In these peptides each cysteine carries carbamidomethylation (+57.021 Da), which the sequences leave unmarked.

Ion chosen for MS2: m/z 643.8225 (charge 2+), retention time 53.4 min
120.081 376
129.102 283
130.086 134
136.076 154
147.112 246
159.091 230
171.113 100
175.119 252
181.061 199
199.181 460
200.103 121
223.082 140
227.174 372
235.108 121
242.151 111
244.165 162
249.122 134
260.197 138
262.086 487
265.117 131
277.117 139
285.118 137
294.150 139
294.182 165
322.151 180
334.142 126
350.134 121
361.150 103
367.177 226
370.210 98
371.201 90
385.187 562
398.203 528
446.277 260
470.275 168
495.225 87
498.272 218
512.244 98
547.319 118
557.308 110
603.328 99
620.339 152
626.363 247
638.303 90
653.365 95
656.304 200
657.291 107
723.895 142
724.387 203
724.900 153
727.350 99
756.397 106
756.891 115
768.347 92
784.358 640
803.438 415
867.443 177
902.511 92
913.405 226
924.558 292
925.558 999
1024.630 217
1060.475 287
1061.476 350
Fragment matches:
immonium F 120.08
y_1-H2O 129.10
y_1-NH3 130.09
y_1 147.11
a_2 199.18
b_2 227.17
FEG internal 334.14
y_4 398.20
y_5-NH3 495.23
y_5 512.24
y_7 656.30
y_8 727.35
y_9 784.36
y_10 913.41
y_11 1060.48
y_11 isotope 1061.48
Ranking:
1. LLFEGAGSNPGD[Dehydrated]K - probable
Modifications: dehydration on D12 | Formula: C57H87N15O19 | Calculated mass: 1285.6303 Da | Intensity explained: 33% | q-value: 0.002 | Taxon: Mus musculus | Observed mass: 1285.630 Da | Order not fixed by the main ion series: G7-S8, P10-D12

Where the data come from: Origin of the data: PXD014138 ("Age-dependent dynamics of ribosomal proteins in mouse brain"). The sample analysed here came from Mus musculus. Conditions of this sample: strain: CD-1 IGS. Enzyme: trypsin. For these measurements the instrument was Orbitrap Fusion.